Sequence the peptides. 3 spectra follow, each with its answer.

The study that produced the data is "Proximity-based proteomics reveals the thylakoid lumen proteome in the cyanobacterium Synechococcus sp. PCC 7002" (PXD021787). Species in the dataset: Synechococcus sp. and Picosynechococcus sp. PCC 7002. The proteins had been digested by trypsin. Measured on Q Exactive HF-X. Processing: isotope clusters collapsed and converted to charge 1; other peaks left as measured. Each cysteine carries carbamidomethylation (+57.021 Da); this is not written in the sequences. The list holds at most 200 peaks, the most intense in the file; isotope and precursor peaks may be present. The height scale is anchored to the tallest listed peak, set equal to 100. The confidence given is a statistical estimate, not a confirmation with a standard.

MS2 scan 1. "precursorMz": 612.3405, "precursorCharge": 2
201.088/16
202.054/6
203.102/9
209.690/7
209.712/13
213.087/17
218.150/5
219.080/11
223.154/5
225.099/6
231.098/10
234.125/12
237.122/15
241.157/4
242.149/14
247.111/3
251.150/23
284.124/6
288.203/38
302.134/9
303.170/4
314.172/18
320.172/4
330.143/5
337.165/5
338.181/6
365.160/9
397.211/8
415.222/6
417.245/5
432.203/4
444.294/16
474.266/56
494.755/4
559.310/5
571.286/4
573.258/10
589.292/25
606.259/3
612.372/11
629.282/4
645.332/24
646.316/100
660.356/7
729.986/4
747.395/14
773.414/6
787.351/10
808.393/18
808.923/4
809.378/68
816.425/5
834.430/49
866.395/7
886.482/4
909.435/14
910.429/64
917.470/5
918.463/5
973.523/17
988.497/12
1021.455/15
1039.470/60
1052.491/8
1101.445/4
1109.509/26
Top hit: LHSIIQDAQAK (0.90)
Intensity explained: 8%
Fragment ions: 218.150: y2, 223.154: a2, 251.150: b2, 320.172: b3-18, 338.181: b3, 417.245: y4, 494.755: b9-18^2, 773.414: y7, 886.482: y8, 973.523: y9

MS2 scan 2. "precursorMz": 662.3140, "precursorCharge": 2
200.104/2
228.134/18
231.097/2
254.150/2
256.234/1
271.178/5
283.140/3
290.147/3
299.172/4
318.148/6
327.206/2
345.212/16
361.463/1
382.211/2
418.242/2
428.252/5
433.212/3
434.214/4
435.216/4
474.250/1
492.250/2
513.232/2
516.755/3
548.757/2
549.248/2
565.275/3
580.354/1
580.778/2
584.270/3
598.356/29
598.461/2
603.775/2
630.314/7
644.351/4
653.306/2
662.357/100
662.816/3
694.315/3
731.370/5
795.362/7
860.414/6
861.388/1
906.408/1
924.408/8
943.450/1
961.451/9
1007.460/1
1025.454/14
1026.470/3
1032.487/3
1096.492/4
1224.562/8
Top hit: VGAATETEM[Oxidation]KDR (0.99)
Intensity explained: 36%
Fragment ions: 200.104: internal GAA, 228.134: b3, 231.097: internal TE, 271.178: a4, 290.147: y2, 299.172: b4, 382.211: b5-18, 418.242: y3, 513.232: y8^2, 516.755: y9-64^2, 548.757: y9^2, 565.275: y4, 584.270: y10^2, 603.775: y11-18^2, 630.314: b7, 653.306: precursor-18^2, 694.315: y5, 731.370: y6-64, 795.362: y6, 860.414: y7-64, 906.408: y7-18, 924.408: y7, 1007.460: y8-18, 1025.454: y8, 1096.492: y9, 1224.562: y11

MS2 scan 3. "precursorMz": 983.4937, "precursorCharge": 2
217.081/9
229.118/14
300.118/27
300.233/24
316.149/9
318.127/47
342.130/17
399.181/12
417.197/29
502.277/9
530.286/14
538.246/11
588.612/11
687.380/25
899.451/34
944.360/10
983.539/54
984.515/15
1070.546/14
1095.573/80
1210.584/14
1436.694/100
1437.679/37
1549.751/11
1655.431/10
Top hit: TSEVLPEDPVPDNLIGDR (0.90)
Intensity explained: 71%
Fragment ions: 217.081: internal SE, 229.118: internal EV, 300.118: b3-18, 316.149: internal SEV, 318.127: b3, 342.130: internal PED, 399.181: b4-18, 417.197: b4, 530.286: b5, 538.246: internal PEDPV, 687.380: y6, 899.451: y8, 1095.573: y10, 1210.584: y11, 1436.694: y13, 1549.751: y14